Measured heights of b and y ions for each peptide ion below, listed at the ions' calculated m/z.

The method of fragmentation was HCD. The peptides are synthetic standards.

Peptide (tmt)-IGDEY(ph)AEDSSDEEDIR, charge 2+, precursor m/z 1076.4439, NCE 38
(175.119 : 0.260) = y1
(288.203 : 1.000) = y2
(343.254 : 0.160) = b1
(400.276 : 0.050) = b2
(403.230 : 0.060) = y3
(515.303 : 0.350) = b3
(532.273 : 0.050) = y4
(644.345 : 0.100) = b4
(661.315 : 0.200) = y5
(776.342 : 0.020) = y6
(863.374 : 0.020) = y7
(887.375 : 0.060) = b5
(950.406 : 0.200) = y8
(958.412 : 0.040) = b6
(1065.433 : 0.030) = y9
(1087.455 : 0.040) = b7
(1194.476 : 0.020) = y10
(1202.482 : 0.080) = b8
(1265.513 : 0.020) = y11
(1289.514 : 0.010) = b9
(1491.573 : 0.030) = b11
(1508.542 : 0.010) = y12
(1637.585 : 0.010) = y13
(1809.633 : 0.020) = y15
(1864.685 : 0.010) = b14

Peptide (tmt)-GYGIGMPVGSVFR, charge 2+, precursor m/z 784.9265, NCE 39
(175.119 : 0.570) = y1
(287.192 : 0.420) = b1
(322.187 : 0.090) = y2
(421.256 : 0.080) = y3
(450.255 : 0.270) = b2
(507.276 : 0.430) = b3
(508.288 : 0.120) = y4
(565.309 : 0.080) = y5
(620.361 : 0.340) = b4
(677.382 : 0.870) = b5
(761.430 : 0.310) = y7
(808.422 : 1.000) = b6
(892.471 : 0.110) = y8
(949.492 : 0.380) = y9
(1004.544 : 0.160) = b8
(1061.565 : 0.100) = b9
(1062.576 : 0.140) = y10
(1119.598 : 0.270) = y11
(1148.597 : 0.090) = b10
(1282.661 : 0.110) = y12
(1394.734 : 0.090) = b12

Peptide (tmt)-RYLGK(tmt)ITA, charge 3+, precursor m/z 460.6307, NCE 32
(191.103 : 0.792) = y2
(193.639 : 0.273) = b1^2
(275.171 : 0.156) = b2^2
(331.713 : 0.117) = b3^2
(386.271 : 0.156) = b1
(416.279 : 1.000) = y6^2
(538.853 : 0.286) = b5^2
(595.395 : 0.286) = b6^2
(661.445 : 0.117) = y4
(718.466 : 0.299) = y5
(719.440 : 0.195) = b4
(831.550 : 0.143) = y6
(994.613 : 0.065) = y7

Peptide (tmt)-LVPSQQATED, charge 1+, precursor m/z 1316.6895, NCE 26
(343.254 : 0.180) = b1
(442.323 : 0.950) = b2
(539.375 : 0.020) = b3
(563.231 : 0.030) = y5
(626.407 : 0.080) = b4
(691.289 : 0.020) = y6
(754.466 : 0.250) = b5
(875.374 : 1.000) = y8
(882.525 : 0.350) = b6
(953.562 : 0.380) = b7
(974.443 : 0.260) = y9
(1054.609 : 0.280) = b8
(1183.652 : 0.540) = b9